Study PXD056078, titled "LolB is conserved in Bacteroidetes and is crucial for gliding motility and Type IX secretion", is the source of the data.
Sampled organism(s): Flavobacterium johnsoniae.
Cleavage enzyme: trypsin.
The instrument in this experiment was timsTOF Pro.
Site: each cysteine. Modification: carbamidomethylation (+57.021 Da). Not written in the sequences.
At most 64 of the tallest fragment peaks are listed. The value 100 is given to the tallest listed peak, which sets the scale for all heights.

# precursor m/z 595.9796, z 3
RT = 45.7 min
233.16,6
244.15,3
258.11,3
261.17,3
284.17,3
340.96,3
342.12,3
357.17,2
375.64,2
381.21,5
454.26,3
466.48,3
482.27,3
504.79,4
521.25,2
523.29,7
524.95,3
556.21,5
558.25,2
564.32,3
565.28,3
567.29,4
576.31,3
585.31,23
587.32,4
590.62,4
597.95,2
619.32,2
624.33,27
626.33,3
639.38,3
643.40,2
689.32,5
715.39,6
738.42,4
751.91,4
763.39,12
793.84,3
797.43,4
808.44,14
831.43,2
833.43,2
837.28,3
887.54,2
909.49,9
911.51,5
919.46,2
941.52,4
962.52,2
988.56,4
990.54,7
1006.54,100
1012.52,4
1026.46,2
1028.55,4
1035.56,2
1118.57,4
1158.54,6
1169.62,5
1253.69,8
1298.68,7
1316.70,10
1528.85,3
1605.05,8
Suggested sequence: GAEVLFYPTAIGWHPK
ID confidence: 99%
PTMs: none; Molecular formula: C87H124N20O21; Intensity explained: 55%; Bond coverage: 8 of 15; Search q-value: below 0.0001; Order taken from the database: G1-E3, A10-I11, G12-K16
What each peak is: {"y9": 1006.54, "y5": 624.33, "y10(2+)": 585.31, "y7": 808.44, "y11": 1316.70, "y8": 909.49, "int VLFY": 523.29, "y11-H2O": 1298.68, "y12(2+)": 715.39, "y10": 1169.62, "b3": 258.11, "y13": 1528.85, "int PTAIGW": 626.33, "y10-H2O(2+)": 576.31, "b4": 357.17}